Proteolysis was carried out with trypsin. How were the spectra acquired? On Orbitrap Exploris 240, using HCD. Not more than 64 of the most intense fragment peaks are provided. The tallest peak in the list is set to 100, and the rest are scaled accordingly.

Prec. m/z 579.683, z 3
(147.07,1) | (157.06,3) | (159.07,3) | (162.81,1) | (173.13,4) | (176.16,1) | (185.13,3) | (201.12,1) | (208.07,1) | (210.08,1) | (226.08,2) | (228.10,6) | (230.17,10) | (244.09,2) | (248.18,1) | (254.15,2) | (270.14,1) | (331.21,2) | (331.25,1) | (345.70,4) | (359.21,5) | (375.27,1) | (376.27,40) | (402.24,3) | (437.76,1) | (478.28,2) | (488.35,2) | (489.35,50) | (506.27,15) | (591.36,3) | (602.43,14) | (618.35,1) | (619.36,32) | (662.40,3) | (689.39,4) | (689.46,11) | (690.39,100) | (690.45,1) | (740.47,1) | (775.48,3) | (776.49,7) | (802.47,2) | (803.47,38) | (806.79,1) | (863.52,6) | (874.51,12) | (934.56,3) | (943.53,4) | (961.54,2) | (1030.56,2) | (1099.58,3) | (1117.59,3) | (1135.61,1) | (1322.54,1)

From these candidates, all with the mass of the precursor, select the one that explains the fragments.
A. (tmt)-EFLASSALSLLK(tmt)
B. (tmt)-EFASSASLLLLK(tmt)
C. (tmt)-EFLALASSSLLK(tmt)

Option C, (tmt)-EFLALASSSLLK(tmt). In terms of matched b and y ions, the counts are 9 for A, 6 for B and 15 for C.

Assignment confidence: almost certain, 99%
Explained peaks: 690.39 is b4, 489.35 is y2, 376.27 is y1, 803.47 is b5, 619.36 is b3, 506.27 is b2, 602.43 is y3, 874.51 is b6, 689.46 is y4, 230.17 is cleaved tag, 776.49 is y5, 863.52 is y6, 359.21 is b1, 173.13 is internal SL-CO, 943.53 is b7-H2O, 775.48 is a5, 185.13 is internal LA, 591.36 is a3, 1117.59 is b9-H2O, 662.40 is a4, 934.56 is y7, 159.07 is internal AS, 1030.56 is b8-H2O, 961.54 is b7, 478.28 is a2, 331.21 is a1, 201.12 is internal SL, 1135.61 is b9